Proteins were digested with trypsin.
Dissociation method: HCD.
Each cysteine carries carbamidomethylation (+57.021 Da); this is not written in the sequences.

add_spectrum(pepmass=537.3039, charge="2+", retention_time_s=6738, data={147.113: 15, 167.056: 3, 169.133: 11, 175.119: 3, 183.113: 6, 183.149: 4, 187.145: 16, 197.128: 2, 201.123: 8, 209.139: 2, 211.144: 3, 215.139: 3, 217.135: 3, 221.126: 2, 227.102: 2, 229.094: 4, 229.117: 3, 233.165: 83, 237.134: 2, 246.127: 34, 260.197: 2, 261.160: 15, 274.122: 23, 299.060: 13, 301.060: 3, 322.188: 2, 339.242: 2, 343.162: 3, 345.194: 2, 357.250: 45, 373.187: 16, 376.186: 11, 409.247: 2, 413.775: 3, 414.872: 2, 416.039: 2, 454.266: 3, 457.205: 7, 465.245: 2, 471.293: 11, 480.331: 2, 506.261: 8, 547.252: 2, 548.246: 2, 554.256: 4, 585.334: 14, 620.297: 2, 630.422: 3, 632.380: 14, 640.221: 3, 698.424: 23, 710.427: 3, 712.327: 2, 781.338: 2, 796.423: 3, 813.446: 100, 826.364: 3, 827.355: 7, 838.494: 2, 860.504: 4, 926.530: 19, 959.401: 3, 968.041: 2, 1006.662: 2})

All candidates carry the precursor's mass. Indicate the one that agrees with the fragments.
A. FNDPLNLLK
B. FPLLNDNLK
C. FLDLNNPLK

Answer: C

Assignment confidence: firm, 99%
Assignments:
147.113 y(1)
183.149 int. PL-CO
201.123 int. LD-CO
211.144 int. PL
229.094 int. NN
229.117 int. LD
233.165 a(2)
260.197 y(2)
261.160 b(2)
339.242 y(3)-H2O
343.162 int. DLN
357.250 y(3)
376.186 b(3)
454.266 y(4)-NH3
457.205 int. DLNN
471.293 y(4)
585.334 y(5)
698.424 y(6)
796.423 y(7)-NH3
813.446 y(7)
926.530 y(8)